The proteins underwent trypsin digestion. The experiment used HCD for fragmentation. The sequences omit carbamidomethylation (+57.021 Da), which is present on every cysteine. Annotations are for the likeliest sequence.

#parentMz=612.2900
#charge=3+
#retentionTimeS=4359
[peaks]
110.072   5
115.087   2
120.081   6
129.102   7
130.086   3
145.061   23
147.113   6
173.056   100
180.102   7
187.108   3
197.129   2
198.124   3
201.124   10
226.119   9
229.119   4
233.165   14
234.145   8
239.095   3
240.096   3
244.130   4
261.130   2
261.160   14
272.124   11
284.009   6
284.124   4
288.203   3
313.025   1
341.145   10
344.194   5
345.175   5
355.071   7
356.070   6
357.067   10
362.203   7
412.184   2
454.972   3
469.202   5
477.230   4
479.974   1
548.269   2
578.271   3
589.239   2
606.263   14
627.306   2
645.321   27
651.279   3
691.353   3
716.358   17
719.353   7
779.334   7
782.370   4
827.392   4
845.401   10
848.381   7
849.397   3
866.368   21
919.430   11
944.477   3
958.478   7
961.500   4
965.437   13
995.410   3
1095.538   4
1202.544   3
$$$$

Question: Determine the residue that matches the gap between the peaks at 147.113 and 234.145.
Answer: The gap is 87.032, which matches serine (S), residue mass 87.032.

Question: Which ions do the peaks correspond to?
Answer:
| m/z | ion |
|---|---|
| 110.07 | immonium H |
| 129.10 | y1-H2O |
| 130.09 | y1-NH3 |
| 145.06 | a1 |
| 147.11 | y1 |
| 173.06 | b1 |
| 197.13 | int(VP) |
| 198.12 | int(PQ-CO) |
| 226.12 | int(PQ) |
| 234.15 | y2 |
| 244.13 | a2 |
| 272.12 | b2 |
| 284.12 | int(PAD) |
| 341.15 | int(PQD) |
| 344.19 | y3-H2O |
| 345.18 | y3-NH3 |
| 362.20 | y3 |
| 412.18 | int(PADQ) |
| 469.20 | int(PQDQ) |
| 477.23 | y4 |
| 548.27 | y5 |
| 606.26 | int(PQDQH) |
| 627.31 | y6-H2O |
| 645.32 | y6 |
| 716.36 | y7 |
| 782.37 | y14^2 |
| 827.39 | y8-H2O |
| 845.40 | y8 |
| 958.48 | y9 |
| 1095.54 | y10 |

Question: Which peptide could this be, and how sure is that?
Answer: [Carbamyl]-EVPQDQHLEAPADQSK [99%]

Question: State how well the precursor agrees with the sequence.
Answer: Error -0.6 ppm vs. calculated m/z 612.2904.